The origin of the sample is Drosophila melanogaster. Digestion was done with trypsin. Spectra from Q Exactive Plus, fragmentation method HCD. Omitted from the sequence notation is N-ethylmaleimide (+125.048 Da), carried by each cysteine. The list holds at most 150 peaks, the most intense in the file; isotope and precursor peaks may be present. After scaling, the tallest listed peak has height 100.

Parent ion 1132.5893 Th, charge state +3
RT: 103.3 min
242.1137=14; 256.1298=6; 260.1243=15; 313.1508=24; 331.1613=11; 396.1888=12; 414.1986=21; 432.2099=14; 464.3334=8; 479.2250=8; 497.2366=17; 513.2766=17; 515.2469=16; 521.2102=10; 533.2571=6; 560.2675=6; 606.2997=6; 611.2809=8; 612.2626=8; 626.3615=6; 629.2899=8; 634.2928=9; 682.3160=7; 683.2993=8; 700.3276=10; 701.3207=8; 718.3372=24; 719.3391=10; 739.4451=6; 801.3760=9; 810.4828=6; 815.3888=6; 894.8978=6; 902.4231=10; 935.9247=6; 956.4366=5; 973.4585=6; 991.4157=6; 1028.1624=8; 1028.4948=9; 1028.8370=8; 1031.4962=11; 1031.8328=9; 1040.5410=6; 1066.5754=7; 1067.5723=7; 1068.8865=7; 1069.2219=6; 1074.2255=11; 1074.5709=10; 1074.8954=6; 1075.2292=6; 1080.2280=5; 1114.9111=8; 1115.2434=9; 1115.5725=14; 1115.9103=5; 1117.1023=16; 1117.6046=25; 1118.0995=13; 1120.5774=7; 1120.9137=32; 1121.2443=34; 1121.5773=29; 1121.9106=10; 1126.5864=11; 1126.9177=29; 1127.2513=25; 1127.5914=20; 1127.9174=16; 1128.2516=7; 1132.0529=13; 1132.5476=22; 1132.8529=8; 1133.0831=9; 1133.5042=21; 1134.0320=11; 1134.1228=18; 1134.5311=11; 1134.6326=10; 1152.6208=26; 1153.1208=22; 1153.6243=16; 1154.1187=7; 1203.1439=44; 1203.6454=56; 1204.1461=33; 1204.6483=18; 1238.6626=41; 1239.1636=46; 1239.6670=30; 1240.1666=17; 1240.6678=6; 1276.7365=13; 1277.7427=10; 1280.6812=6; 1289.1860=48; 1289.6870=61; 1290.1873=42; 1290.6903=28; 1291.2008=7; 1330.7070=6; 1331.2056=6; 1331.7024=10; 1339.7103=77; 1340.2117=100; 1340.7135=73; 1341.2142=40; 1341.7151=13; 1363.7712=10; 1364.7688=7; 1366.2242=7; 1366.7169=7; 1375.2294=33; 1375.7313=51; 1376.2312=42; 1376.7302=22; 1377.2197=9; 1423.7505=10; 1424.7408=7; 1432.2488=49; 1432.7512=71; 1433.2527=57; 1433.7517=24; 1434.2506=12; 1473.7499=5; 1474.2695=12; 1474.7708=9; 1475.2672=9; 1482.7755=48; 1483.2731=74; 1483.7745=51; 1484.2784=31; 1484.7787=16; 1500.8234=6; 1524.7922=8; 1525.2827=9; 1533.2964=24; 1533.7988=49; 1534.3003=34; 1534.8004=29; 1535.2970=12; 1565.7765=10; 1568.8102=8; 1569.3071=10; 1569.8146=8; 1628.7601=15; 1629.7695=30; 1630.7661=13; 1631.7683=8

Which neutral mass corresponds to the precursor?
The calculation (m/z − 1.00728) × 3 returns 3394.746 Da.

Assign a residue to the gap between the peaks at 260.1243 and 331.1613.
Subtraction gives 71.0370, which matches the residue mass of alanine (A) (71.0371).

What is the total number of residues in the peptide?
Number of residues: 34.

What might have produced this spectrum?
SATATTNATTATATTTNLTTHSPQQIALLSAAEK(+8.01) (99%)

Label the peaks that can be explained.
b3-H2O 242.11
b3 260.12
b4-H2O 313.15
b4 331.16
b5-H2O 414.20
b5 432.21
y5 513.28
b6-H2O 515.25
b6 533.26
y6 626.36
b7-H2O 629.29
b8-H2O 700.33
b8 718.34
b8 isotope 719.34
y7 739.45
b9-H2O 801.38
y8 810.48
b10-H2O 902.42
b11-H2O 973.46
y20++ 1066.58
y21++ 1117.10
y21++ isotope 1117.60
y21++ 2nd isotope 1118.10
p-H2O+++ 1126.59
p-NH3+++ 1126.92
p-NH3+++ isotope 1127.25
p-NH3+++ 2nd isotope 1127.59
p-NH3+++ 3rd isotope 1127.92
y22++ 1152.62
y22++ isotope 1153.12
y22++ 2nd isotope 1153.62
y22++ 3rd isotope 1154.12
y23++ 1203.14
y23++ isotope 1203.65
y23++ 2nd isotope 1204.15
y23++ 3rd isotope 1204.65
y24++ 1238.66
y24++ isotope 1239.16
y24++ 2nd isotope 1239.67
y24++ 3rd isotope 1240.17
y12 1276.74
y12 isotope 1277.74
y25-NH3++ 1280.68
y25++ 1289.19
y25++ isotope 1289.69
y25++ 2nd isotope 1290.19
y25++ 3rd isotope 1290.69
y26-H2O++ 1330.71
y26-H2O++ isotope 1331.21
y26-H2O++ 2nd isotope 1331.70
y26++ 1339.71
y26++ isotope 1340.21
y26++ 2nd isotope 1340.71
y26++ 3rd isotope 1341.21
y13 1363.77
y13 isotope 1364.77
y27-H2O++ 1366.22
y27-H2O++ isotope 1366.72
y27++ 1375.23
y27++ isotope 1375.73
y27++ 2nd isotope 1376.23
y27++ 3rd isotope 1376.73
y28++ 1432.25
y28++ isotope 1432.75
y28++ 2nd isotope 1433.25
y28++ 3rd isotope 1433.75
y29-NH3++ 1474.27
y29-NH3++ isotope 1474.77
y29-NH3++ 2nd isotope 1475.27
y29++ 1482.78
y29++ isotope 1483.27
y29++ 2nd isotope 1483.77
y29++ 3rd isotope 1484.28
y14 1500.82
y30++ 1533.30
y30++ isotope 1533.80
y30++ 2nd isotope 1534.30
y30++ 3rd isotope 1534.80
y31++ 1568.81
y31++ isotope 1569.31
y31++ 2nd isotope 1569.81

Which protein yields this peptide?
Phosphotransferase (Hex-A, Q9W330), residues 58 to 91.